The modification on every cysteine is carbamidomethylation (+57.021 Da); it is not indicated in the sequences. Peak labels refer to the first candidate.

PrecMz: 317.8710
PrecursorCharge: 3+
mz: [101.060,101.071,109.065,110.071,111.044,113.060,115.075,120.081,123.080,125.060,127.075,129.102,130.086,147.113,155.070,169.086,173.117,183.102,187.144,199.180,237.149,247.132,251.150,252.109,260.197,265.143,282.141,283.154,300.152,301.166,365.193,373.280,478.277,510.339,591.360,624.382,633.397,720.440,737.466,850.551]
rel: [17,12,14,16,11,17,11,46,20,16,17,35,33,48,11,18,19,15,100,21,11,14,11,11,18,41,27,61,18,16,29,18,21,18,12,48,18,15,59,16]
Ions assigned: y1+ +K = 147.113, y2+ +L = 260.197, y3+ +L = 373.280, y3++ = 187.144, y4+ +H = 510.339, y5+ +N = 624.382, y6+ +L = 737.466, y7+ +L = 850.551, y1-H2O+ = 129.102, y1-NH3+ = 130.086, y6-NH3+ = 720.440, internal LNH = 365.193, internal LLNH = 478.277, Imm-H = 110.071
Proposed sequence: TLLNHLLK
Conf.: 0.99
Modifications: none; Elemental formula: C44H78N12O11; Calculated mass: 950.5913 Da; Share of listed intensity explained: 49%; Bonds covered: 7 of 7; Residues whose order the peaks leave open: none

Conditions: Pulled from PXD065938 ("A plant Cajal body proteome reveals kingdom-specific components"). The sample analysed here came from Nicotiana benthamiana. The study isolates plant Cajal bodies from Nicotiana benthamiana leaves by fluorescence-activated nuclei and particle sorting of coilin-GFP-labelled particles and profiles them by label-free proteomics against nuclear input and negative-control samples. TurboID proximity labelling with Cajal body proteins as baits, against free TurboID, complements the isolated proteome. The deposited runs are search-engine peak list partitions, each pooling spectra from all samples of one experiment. Experimental condition: material: leaf nuclear fractions and isolated Cajal bodies; extract: fluorescence-activated sorted nuclei and particles, crosslink reversed; method: label-free, Orbitrap Exploris 480, top20 HCD; pooled peak list. Enzymatic digestion was performed using trypsin. These are deconvoluted peaks, so an ion of higher charge, the precursor included, can appear at its 1+ m/z.